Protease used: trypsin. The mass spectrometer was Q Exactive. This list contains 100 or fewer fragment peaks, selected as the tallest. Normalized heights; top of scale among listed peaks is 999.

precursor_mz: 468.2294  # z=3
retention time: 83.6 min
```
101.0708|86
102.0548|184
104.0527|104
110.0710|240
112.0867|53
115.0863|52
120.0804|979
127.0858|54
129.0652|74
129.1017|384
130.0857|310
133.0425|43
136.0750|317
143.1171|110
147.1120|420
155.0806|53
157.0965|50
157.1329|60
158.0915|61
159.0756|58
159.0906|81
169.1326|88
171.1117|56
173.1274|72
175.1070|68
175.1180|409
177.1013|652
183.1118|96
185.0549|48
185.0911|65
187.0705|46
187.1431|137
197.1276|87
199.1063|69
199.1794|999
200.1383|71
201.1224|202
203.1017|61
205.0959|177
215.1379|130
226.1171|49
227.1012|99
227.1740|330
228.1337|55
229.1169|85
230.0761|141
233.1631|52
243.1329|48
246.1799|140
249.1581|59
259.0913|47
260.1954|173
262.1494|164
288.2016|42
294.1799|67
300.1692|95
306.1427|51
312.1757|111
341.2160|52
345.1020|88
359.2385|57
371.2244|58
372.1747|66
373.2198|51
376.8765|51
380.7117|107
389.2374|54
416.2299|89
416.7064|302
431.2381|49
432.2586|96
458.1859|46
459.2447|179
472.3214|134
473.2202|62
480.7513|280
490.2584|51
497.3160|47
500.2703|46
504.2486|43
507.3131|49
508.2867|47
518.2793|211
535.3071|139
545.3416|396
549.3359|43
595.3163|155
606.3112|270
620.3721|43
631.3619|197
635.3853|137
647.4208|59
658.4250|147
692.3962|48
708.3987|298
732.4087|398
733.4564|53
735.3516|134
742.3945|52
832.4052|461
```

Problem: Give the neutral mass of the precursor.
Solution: Take the m/z, subtract 1.00728, multiply what remains by 3, and you get 1401.666 Da.

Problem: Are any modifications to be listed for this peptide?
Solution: No, nothing to report.

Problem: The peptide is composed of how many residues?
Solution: The peptide is 11 residues long.

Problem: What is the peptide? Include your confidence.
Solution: LLDNDPEFFHR - 0.99

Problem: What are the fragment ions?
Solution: y1 +R = 175.1180, y2 +H = 312.1757, y3 +F = 459.2447, y4 +F = 606.3112, y5 +E = 735.3516, y6 +P = 832.4052, y6^2 = 416.7064, b2 +LL = 227.1740, y1-NH3 = 158.0915, a2 = 199.1794, internal-DND = 345.1020, internal-LDND = 458.1859, E immonium = 102.0548, H immonium = 110.0710, R-NH3 immonium = 112.0867, F immonium = 120.0804

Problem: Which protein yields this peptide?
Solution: NEDD8-activating enzyme E1 regulatory subunit (NAE1, A0A671TL69), residues 111 to 121.

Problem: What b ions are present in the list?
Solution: b2.